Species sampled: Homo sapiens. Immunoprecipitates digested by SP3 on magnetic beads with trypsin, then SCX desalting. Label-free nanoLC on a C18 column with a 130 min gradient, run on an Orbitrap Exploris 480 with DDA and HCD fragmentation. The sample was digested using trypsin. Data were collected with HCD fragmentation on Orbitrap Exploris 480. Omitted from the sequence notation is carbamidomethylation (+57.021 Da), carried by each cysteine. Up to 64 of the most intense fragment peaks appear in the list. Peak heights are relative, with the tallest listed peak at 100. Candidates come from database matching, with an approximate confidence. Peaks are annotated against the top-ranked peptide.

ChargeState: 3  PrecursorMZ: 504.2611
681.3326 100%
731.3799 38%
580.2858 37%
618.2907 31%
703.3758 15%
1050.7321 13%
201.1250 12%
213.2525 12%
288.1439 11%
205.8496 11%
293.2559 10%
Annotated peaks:
580.2858 y5
681.3326 y6 +T
618.2907 b5
731.3799 b6 +I
703.3758 a6
201.1250 internal-VT
Peptide: KVNEM[+15.9949]IVTGQYGR (probable)
PTMs: oxidation on M5
Formula: C64H107N19O21S
Mass error: +0.3 ppm
Explained intensity: 80%
Cleavages seen: 4 of 12
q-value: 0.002
Protein: Large ribosomal subunit protein bL21m (MRPL21, Q7Z2W9)
Taxon: Homo sapiens